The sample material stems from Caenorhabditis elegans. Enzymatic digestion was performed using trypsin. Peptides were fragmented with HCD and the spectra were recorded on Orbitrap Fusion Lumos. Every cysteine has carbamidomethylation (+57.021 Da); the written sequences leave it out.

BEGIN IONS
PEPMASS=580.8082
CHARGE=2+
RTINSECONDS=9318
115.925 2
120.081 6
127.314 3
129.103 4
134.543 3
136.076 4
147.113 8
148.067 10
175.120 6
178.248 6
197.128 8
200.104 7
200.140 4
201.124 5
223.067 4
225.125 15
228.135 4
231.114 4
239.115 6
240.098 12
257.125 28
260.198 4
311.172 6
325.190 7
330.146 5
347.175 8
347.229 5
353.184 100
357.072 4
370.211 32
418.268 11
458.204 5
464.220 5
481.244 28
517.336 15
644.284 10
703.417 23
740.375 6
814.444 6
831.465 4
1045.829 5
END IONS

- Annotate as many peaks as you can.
  703.417 [y6], 517.336 [y5], 418.268 [y4], 644.284 [b5], 147.113 [y1], 814.444 [y7-NH3], 120.081 [imm. F], 458.204 [b4], 330.146 [b3], 347.229 [y3], 260.198 [y2], 231.114 [a2], 129.103 [y1-H2O]

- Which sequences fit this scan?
  [Gln->pyro-Glu]-QFAQWVASIK [99%]

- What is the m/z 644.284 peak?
  m/z 644.284, ion b5, the first 5 residues (QFAQW), charge 1+.

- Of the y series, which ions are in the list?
  y1, y2, y3, y4, y5 and y6.

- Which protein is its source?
  mRNA transport homolog 4 (mtr-4, Q23223), residues 277 to 286.